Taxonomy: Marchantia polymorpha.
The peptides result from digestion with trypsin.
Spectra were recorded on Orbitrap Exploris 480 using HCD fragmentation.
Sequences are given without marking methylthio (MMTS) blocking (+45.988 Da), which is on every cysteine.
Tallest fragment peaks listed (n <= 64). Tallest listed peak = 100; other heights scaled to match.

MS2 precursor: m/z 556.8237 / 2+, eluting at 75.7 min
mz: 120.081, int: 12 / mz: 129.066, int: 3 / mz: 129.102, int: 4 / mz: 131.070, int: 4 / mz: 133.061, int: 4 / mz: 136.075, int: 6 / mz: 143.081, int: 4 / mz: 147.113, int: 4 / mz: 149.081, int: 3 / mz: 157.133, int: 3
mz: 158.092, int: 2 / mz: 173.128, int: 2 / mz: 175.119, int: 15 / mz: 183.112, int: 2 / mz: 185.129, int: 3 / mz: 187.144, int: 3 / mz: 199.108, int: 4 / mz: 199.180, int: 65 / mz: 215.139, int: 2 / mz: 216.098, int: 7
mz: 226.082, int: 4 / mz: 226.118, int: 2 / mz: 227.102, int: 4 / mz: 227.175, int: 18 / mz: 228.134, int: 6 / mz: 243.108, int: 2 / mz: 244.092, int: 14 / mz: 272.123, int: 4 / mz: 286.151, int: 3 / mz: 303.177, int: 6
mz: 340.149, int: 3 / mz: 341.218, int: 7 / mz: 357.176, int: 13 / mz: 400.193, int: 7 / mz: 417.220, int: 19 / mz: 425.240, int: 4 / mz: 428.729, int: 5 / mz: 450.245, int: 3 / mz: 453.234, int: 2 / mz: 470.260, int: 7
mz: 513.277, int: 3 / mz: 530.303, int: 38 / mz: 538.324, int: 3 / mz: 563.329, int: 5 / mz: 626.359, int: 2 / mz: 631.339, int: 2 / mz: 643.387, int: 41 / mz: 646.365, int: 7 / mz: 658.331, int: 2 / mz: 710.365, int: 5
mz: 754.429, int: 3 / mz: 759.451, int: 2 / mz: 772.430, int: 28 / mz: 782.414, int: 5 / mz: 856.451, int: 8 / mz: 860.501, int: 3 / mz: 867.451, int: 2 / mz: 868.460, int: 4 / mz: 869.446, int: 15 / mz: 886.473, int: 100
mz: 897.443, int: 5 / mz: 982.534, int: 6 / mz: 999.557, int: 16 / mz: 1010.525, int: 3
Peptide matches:
1. LLNELLNQR, probability 99%
Modifications: none | Calculated monoisotopic mass: 1111.6350 Da | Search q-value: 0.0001
Ions assigned:
- y1 +R, 175.119
- y2 +Q, 303.177
- y3 +N, 417.220
- y4 +L, 530.303
- y5 +L, 643.387
- y6 +E, 772.430
- y7 +N, 886.473
- y8 +L, 999.557
- b2 +LL, 227.175
- b3 +N, 341.218
- b4 +E, 470.260
- y1-NH3, 158.092
- y2-NH3, 286.151
- y3-NH3, 400.193
- y4-NH3, 513.277
- y5-NH3, 626.359
- y7-H2O, 868.460
- y7-NH3, 869.446
- y8-NH3, 982.534
- b4-NH3, 453.234
- a2, 199.180
- int. NE-CO, 216.098
- int. NE-H2O, 226.082
- int. LN, 228.134
- int. NQ, 243.108
- int. NE, 244.092
- int. LNE, 357.176